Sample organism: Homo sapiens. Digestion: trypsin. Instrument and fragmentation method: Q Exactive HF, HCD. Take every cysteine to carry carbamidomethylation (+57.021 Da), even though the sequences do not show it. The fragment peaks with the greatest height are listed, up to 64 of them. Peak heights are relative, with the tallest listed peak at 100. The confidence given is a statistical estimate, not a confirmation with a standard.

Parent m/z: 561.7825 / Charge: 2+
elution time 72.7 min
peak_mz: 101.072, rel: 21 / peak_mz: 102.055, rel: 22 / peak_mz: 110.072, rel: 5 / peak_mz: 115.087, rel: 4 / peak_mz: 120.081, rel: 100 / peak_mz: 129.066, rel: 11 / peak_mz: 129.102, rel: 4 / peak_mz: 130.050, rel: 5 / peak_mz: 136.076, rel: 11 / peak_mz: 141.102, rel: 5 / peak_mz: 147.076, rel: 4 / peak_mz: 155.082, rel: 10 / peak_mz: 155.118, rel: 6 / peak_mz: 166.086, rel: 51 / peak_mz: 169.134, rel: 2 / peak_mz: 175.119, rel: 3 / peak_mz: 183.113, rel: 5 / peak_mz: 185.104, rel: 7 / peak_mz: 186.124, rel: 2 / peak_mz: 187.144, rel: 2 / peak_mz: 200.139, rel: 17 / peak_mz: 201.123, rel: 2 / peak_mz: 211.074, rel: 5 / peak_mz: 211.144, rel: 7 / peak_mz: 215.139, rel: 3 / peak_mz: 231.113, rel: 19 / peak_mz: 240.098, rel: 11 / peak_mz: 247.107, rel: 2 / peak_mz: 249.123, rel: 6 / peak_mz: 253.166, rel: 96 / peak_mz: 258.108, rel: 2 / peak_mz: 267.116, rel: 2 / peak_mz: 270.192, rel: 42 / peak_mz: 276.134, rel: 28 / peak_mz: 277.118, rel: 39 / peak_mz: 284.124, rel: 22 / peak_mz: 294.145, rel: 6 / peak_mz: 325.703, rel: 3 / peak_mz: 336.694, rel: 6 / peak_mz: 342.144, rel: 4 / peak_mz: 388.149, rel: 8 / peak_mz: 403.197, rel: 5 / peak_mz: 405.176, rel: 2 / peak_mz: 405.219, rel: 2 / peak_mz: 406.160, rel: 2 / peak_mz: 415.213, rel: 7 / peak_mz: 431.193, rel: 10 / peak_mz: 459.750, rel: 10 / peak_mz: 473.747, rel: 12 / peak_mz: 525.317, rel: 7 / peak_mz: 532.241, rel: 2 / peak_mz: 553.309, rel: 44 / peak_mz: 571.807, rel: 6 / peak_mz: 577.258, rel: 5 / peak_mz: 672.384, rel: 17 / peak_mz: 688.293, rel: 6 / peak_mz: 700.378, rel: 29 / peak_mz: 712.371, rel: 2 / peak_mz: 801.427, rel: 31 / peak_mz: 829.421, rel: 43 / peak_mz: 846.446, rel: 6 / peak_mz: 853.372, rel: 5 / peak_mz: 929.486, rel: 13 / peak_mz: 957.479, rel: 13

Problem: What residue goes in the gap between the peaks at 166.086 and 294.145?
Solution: That is a gap of 128.059, so it matches glutamine (Q) (residue mass 128.059).

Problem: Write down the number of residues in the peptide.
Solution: 9 residues in total.

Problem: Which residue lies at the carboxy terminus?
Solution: F (phenylalanine).

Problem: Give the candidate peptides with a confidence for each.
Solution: IRPGEFEQF (confident)

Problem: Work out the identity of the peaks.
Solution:
y1 166.086
y2 294.145
y7 853.372
b2 270.192
b5 553.309
b6 700.378
b7 829.421
b7(2+) 415.213
b8 957.479
y2-H2O 276.134
y2-NH3 277.118
y3-H2O 405.176
y3-NH3 406.160
b2-NH3 253.166
a5 525.317
a6 672.384
a7 801.427
a8 929.486
int. PG 155.082
int. EQ-H2O 240.098
int. EQ 258.108
int. PGE 284.124
int. PGEF 431.193
int. PGEFEQ 688.293
immonium Q 101.072
immonium E 102.055
immonium F 120.081

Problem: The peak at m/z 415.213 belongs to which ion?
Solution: The m/z 415.213 peak is b7(2+), meaning the first 7 residues (IRPGEFE), charge 2+.

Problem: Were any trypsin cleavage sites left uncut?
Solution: No missed sites.

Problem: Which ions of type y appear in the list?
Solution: y1, y2 and y7.